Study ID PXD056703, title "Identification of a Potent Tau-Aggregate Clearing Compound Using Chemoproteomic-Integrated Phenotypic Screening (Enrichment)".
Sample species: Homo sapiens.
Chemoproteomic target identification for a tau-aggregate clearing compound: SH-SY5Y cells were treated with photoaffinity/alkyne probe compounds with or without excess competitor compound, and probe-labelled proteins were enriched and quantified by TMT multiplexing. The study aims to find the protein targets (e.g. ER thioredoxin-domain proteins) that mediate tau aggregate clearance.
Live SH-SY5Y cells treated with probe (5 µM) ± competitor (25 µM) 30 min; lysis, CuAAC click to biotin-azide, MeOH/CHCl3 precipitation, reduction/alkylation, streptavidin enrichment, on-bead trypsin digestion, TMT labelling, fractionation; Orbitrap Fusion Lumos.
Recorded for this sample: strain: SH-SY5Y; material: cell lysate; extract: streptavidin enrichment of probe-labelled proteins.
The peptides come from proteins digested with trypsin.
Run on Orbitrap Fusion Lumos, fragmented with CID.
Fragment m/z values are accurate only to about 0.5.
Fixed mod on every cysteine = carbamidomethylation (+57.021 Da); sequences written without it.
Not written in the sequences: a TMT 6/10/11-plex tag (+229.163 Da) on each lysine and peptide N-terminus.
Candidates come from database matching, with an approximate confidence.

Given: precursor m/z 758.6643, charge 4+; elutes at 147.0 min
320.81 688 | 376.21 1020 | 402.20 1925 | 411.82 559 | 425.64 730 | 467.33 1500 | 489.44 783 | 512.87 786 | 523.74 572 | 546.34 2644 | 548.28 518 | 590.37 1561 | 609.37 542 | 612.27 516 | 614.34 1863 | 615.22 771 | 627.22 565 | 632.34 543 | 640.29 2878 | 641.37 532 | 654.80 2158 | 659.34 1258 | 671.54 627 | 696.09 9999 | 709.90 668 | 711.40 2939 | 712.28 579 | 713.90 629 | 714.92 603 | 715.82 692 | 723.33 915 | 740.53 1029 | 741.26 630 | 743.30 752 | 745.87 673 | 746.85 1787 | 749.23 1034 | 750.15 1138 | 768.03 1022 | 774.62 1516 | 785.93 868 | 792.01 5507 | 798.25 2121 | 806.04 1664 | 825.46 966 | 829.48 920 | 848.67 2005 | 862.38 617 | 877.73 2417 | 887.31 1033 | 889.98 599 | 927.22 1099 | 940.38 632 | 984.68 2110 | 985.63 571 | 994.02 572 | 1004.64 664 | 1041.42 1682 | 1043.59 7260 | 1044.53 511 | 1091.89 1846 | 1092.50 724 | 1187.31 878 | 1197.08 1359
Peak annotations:
320.81 b4^2
376.21 y1
402.20 b2
489.44 y2
512.87 y7^2
546.34 y3
590.37 b9^2
640.29 b4
641.37 b4 13C
654.80 b10^2
659.34 y4
711.40 b11^2
740.53 y11-H2O^2
749.23 y11^2
768.03 b12^2
792.01 b19^3
798.25 y19^3
806.04 y12^2
825.46 b13^2
829.48 b20^3
848.67 b21^3
862.38 y13^2
877.73 y21^3
889.98 b14^2
927.22 y14^2
940.38 b15^2
984.68 y15^2
1004.64 b16^2
1041.42 y16^2
1091.89 y17^2
1187.31 b19^2
1197.08 y19^2
Peptide call: GDTHPLTLDEILDETQHLDIGLK
Certainty: 99%
Precursor error: +0.1 ppm
Intensity explained: 54%
Bond coverage: 17 of 22
From protein: Transcription initiation factor IIE subunit beta (GTF2E2, P29084)
Residues: 92-114
Neutral mass: 3030.628 Da